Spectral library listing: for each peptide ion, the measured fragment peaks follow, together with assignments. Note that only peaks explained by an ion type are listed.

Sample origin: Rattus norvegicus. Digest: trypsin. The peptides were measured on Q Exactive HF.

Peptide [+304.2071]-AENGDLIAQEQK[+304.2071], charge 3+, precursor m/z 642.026
(200.1029 7) <int AQ>
(240.0979 3) <int QE-H2O>
(258.1083 3) <int QE>
(281.6794 2) <y2-NH3^2+>
(305.2142 7) <tag ion>
(329.1454 2) <int AQE>
(376.2512 9) <b1>
(451.3197 31) <y1>
(505.2939 8) <b2>
(561.3702 2) <y2-H2O>
(562.3515 9) <y2-NH3>
(579.3782 21) <y2>
(619.3359 3) <b3>
(676.3578 3) <b4>
(690.4104 5) <y3-H2O>
(708.4210 21) <y3>
(774.3578 3) <b5-NH3>
(791.3848 100) <b5>
(818.4681 6) <y4-H2O>
(819.4528 8) <y4-NH3>
(836.4794 9) <y4>
(876.4739 5) <a6>
(887.4407 2) <b6-NH3>
(890.4904 3) <y5-NH3>
(904.4688 67) <b6>
(907.5162 12) <y5>
(989.5591 3) <a7>
(1017.5539 14) <b7>
(1088.5908 6) <b8>
Conf.: 99%

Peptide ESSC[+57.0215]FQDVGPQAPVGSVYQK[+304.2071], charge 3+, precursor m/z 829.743
(120.0807 5) <imm(F)>
(136.0757 19) <imm(Y)>
(169.1335 17) <int PV-CO>
(197.1284 10) <int PV>
(226.1186 19) <int PQ>
(248.0699 4) <int SC[+57.0215]>
(254.1495 10) <int VGP>
(283.1400 12) <int GPQ>
(292.1292 4) <int YQ>
(297.1556 8) <int PQA>
(305.2142 6) <tag ion>
(341.1822 9) <int PVGS>
(354.1771 11) <int GPQA>
(391.1612 8) <int FQD>
(440.2501 4) <int PVGSV>
(446.1337 7) <b4-H2O>
(451.3199 63) <y1>
(550.2985 4) <int PQAPVG>
(551.1915 6) <int C[+57.0215]FQD>
(561.3698 4) <y2-H2O>
(562.3516 20) <y2-NH3>
(579.3785 44) <y2>
(593.2023 4) <b5-H2O>
(725.4148 5) <y3-NH3>
(739.2716 5) <b6>
(742.4420 100) <y3>
(836.2854 8) <b7-H2O>
(841.5099 14) <y4>
(854.2976 9) <b7>
(928.5425 11) <y5>
(935.3549 6) <b8-H2O>
(953.3660 10) <b8>
(967.5472 4) <y6-H2O>
(985.5640 33) <y6>
(992.3759 4) <b9-H2O>
(1010.3883 7) <b9>
(1084.6328 7) <y7>
(1181.6851 55) <y8>
(1252.7227 11) <y9>
(1288.5221 5) <b12-H2O>
(1306.5374 9) <b12>
(1534.8541 4) <y12>
Conf.: 99%

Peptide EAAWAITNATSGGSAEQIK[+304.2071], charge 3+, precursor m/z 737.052
(159.0917 20) <imm(W)>
(173.0921 6) <a2>
(183.0764 2) <b2-H2O>
(201.0870 11) <b2>
(216.0979 4) <int TN>
(240.0980 5) <int EQ-H2O>
(254.1110 4) <b3-H2O>
(258.1083 3) <int EQ>
(258.1236 9) <int AW>
(272.1238 10) <b3>
(287.1348 4) <int TNA>
(305.2146 6) <tag ion>
(329.1454 2) <int AEQ>
(329.1607 6) <int AAW>
(400.1975 4) <int AAWA>
(430.2089 4) <a4>
(440.1935 9) <b4-H2O>
(451.3202 100) <y1>
(458.2040 6) <b4>
(501.2446 4) <a5>
(511.2304 7) <b5-H2O>
(529.2403 13) <b5>
(564.4041 49) <y2>
(614.3307 3) <a6>
(642.3264 7) <b6>
(674.4532 7) <y3-H2O>
(675.4363 12) <y3-NH3>
(692.4633 22) <y3>
(743.3745 2) <b7>
(803.4950 3) <y4-H2O>
(804.4813 3) <y4-NH3>
(821.5056 14) <y4>
(892.5433 6) <y5>
(911.4313 2) <b9-NH3>
(928.4522 6) <b9>
(979.5750 3) <y6>
(1036.5972 3) <y7>
(1093.6182 5) <y8>
(1180.6503 5) <y9>
Conf.: 99%

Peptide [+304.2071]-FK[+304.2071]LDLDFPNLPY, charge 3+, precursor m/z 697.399
(120.0807 10) <imm(F)>
(182.0809 1) <y1>
(184.1079 2) <int PN-CO>
(212.1028 11) <int PN>
(279.1339 50) <y2>
(305.2142 2) <tag ion>
(325.1868 3) <int PNL>
(359.1714 1) <int FPN>
(392.2179 2) <y3>
(452.2827 2) <b1>
(884.5853 5) <b2>
(997.6689 5) <b3>
(1112.6953 28) <b4>
(1225.7800 7) <b5>
(1322.7963 2) <b6-H2O>
(1340.8066 100) <b6>
(1459.8800 15) <a7>
(1469.8663 1) <b7-H2O>
(1487.8748 47) <b7>
(1584.9283 6) <b8>
(1681.9587 2) <b9-NH3>
Conf.: 99%

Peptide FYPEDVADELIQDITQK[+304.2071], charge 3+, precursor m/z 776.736
(120.0807 23) <imm(F)>
(136.0756 27) <imm(Y)>
(199.1076 4) <int PE-CO>
(215.1388 3) <int IT>
(227.0661 7) <int ED-H2O>
(227.1026 9) <int PE>
(230.1134 5) <int TQ>
(242.1499 6) <int IQ>
(244.0927 21) <int QD>
(245.0768 6) <int ED>
(283.1441 32) <a2>
(305.2144 7) <tag ion>
(311.1389 6) <b2>
(316.1137 5) <int ADE>
(342.1296 32) <int PED>
(357.1768 16) <int IQD>
(358.1582 7) <int DEL>
(429.1978 7) <int ADEL>
(441.1978 21) <int PEDV>
(451.3197 86) <y1>
(512.2349 12) <int PEDVA>
(561.3689 5) <y2-H2O>
(562.3513 26) <y2-NH3>
(579.3784 48) <y2>
(627.2618 24) <int PEDVAD>
(663.4000 6) <y3-NH3>
(680.4261 100) <y3>
(751.3294 6) <b6>
(793.5099 15) <y4>
(822.3698 4) <b7>
(908.5366 21) <y5>
(937.3936 4) <b8>
(1018.5851 7) <y6-H2O>
(1019.5703 6) <y6-NH3>
(1036.5948 13) <y6>
(1066.4364 12) <b9>
(1149.6798 3) <y7>
(1179.5210 10) <b10>
Conf.: 99%

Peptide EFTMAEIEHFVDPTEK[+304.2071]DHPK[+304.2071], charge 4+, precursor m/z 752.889
(110.0713 33) <imm(H)>
(120.0808 23) <imm(F)>
(249.1234 41) <a2>
(259.1079 8) <b2-H2O>
(267.1088 6) <int EH>
(277.1184 10) <b2>
(285.1349 6) <int HF>
(305.2145 9) <tag ion>
(360.1553 21) <b3-H2O>
(378.1657 9) <b3>
(451.3201 30) <y1>
(499.2299 8) <int HFVD>
(548.3732 78) <y2>
(685.4324 17) <y3>
(760.4542 11) <int PTEK[+304.2071]>
(1012.5397 13) <int PTEK[+304.2071]DH>
(1541.8927 7) <y8-H2O>
(1559.9047 100) <y8>
(1674.9325 27) <y9>
(1773.9998 26) <y10>
(1921.0692 31) <y11>
(2058.1299 35) <y12>
(2169.1653 7) <y13-H2O>
(2187.1733 17) <y13>
(2300.2556 13) <y14>
(2429.2998 11) <y15>
(2500.3325 21) <y16>
(2631.3733 13) <y17>
(2732.4209 17) <y18>
Conf.: 99%